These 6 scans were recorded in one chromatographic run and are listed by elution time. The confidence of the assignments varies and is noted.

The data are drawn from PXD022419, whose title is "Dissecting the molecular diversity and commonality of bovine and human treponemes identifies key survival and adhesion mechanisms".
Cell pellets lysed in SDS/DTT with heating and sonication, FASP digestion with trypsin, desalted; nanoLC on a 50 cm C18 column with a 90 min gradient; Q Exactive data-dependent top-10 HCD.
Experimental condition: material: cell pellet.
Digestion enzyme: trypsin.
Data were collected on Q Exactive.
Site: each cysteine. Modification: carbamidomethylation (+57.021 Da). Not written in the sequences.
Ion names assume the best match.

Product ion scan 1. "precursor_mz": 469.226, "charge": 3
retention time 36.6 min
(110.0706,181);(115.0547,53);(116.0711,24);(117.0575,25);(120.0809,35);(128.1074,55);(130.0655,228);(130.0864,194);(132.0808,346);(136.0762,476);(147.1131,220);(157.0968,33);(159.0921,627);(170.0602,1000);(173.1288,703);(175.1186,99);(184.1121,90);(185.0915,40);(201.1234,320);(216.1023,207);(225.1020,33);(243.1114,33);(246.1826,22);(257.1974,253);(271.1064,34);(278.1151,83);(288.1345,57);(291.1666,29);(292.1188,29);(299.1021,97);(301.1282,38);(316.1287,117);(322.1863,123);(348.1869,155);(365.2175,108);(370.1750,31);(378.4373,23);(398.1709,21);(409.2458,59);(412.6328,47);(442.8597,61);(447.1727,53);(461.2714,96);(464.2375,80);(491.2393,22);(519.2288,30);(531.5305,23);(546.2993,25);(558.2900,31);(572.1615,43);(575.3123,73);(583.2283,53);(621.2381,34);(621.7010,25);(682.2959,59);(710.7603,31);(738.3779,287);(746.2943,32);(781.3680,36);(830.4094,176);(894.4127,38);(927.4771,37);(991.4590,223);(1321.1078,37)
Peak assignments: 147.11 y1, 246.18 y2, 409.25 y3, 546.30 y4, 894.41 y7, 991.46 y8, 316.13 b2, 130.09 y1-NH3, 830.41 y7-CH4SO, 288.13 a2, 583.23 int. PSNM(ox)H, 746.29 int. PSNM(ox)HY, 110.07 H immonium, 136.08 Y immonium, 159.09 W immonium
Suggested sequence: WEVPSNM(ox)HYVK (0.99)
Monoisotopic mass: 1404.6496 Da | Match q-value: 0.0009 | Observed mass: 1404.656 Da | Residues whose order the peaks leave open: W1-E2, S5-M7
Further peaks fit a co-eluting peptide: SLYNLGGSK [z=2] - 201.12 b2, 291.17 y3, 348.19 y4, 461.27 y5, 575.31 y6, 738.38 y7

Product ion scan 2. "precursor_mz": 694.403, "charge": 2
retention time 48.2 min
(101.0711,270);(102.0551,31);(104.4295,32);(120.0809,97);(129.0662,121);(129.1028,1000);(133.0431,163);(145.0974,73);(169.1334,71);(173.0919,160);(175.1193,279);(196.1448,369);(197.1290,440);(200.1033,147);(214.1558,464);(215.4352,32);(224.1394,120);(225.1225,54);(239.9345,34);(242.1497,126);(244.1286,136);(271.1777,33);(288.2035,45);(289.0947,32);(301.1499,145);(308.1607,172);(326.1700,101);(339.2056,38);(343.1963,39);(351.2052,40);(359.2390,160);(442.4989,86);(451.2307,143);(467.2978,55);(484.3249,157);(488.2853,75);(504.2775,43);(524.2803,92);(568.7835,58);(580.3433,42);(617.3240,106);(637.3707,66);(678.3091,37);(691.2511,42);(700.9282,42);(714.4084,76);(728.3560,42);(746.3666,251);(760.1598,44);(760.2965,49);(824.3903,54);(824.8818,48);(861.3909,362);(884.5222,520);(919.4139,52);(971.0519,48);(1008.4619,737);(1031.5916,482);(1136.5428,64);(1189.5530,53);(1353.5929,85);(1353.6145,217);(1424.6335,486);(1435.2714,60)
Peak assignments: 175.12 y1, 288.20 y2, 484.32 y4, 714.41 y6, 884.52 y8, 1031.59 y9, 580.34 y10^2+, 504.28 b4, 271.18 y2-NH3, 467.30 y4-NH3, 339.21 b3-H2O, 102.06 E immonium, 120.08 F immonium
Suggested sequence: IDKFGLTEPVIR (0.99)
Monoisotopic mass: 1386.7871 Da | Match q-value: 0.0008 | Observed mass: 1386.791 Da | Residues whose order the peaks leave open: I1-D2, G5-L6, T7-E8, P9-V10
Further peaks fit a co-eluting peptide: QLTAQIAGCKFDEEEALR [z=3] - 242.15 b2, 343.20 b3, 359.24 y3, 488.29 y4, 617.32 y5, 746.37 y6, 861.39 y7, 1008.46 y8, 1353.61 y11

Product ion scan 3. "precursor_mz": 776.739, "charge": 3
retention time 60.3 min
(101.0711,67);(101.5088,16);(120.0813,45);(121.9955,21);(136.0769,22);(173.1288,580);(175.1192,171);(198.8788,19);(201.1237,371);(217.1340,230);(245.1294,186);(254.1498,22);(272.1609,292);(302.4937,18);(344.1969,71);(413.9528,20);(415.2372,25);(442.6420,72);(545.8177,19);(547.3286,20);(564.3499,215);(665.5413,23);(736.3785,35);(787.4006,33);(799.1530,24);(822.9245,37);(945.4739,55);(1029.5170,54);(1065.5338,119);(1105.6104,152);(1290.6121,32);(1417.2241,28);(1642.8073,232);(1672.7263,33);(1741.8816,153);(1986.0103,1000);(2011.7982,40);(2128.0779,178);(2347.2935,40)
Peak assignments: 175.12 y1, 564.35 y4, 1105.61 y9, 1642.81 y14, 1741.88 y15, 1986.01 y17, 2128.08 y19, 201.12 b2, 272.16 b3, 547.33 y4-NH3, 254.15 b3-H2O, 173.13 a2, 217.13 int. PF-CO, 245.13 int. PF, 344.20 int. PFV, 120.08 F immonium, 136.08 Y immonium
Suggested sequence: TVAAPFVATYSDVNRGDYLIR (0.90)
Monoisotopic mass: 2327.1910 Da | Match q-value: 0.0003 | Observed mass: 2327.195 Da | Residues whose order the peaks leave open: T1-V2, P5-F6, A8-D12, V13-D17, Y18-I20

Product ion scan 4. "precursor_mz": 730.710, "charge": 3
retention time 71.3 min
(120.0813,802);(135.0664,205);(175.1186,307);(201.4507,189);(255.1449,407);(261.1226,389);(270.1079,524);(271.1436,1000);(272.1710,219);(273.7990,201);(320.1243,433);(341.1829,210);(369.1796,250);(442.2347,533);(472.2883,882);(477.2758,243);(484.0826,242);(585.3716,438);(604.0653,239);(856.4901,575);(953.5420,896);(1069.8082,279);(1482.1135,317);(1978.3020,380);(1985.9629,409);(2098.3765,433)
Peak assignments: 175.12 y1, 272.17 y2, 472.29 y4, 585.37 y5, 856.49 y8, 953.54 y9, 477.28 y9^2+, 320.12 b3, 255.14 y2-NH3, 261.12 int. PY, 270.11 int. PGD, 369.18 int. PGDV, 120.08 F immonium
Suggested sequence: FGDLTQDPYLSPGDVISIPR (0.90)
Monoisotopic mass: 2189.1004 Da | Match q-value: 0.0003 | Observed mass: 2189.108 Da | Residues whose order the peaks leave open: F1-D3, L4-S11, G13-V15, S17-I18

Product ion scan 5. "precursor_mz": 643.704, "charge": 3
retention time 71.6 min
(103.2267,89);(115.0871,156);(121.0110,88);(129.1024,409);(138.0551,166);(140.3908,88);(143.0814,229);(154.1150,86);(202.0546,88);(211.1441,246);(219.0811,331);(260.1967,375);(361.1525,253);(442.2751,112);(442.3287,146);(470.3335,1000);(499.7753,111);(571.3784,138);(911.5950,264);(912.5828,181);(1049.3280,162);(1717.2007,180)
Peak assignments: 260.20 y2, 470.33 y4, 571.38 y5, 911.60 y9, 143.08 b2, 361.15 b4, 129.10 y1-H2O, 115.09 a2, 211.14 int. PL, 219.08 int. AM(ox)
Suggested sequence: AAAM(ox)IGIAM(ox)GVGGLITPLIK (0.90)
Monoisotopic mass: 1928.0839 Da | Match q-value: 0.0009 | Observed mass: 1928.090 Da | Residues whose order the peaks leave open: A3-M4, I5-V11, G12-I15, P17-L18, I19-K20

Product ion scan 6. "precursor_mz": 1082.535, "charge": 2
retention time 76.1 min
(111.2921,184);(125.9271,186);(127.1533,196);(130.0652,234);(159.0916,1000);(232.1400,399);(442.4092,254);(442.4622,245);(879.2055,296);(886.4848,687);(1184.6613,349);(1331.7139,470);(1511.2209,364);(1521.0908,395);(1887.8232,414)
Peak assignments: 232.14 y2, 886.48 y8, 1184.66 y11, 1331.71 y12, 159.09 W immonium
Suggested sequence: TDWSGNTAFNAIGLQWAVGR (0.60)
Observed mass: 2163.055 Da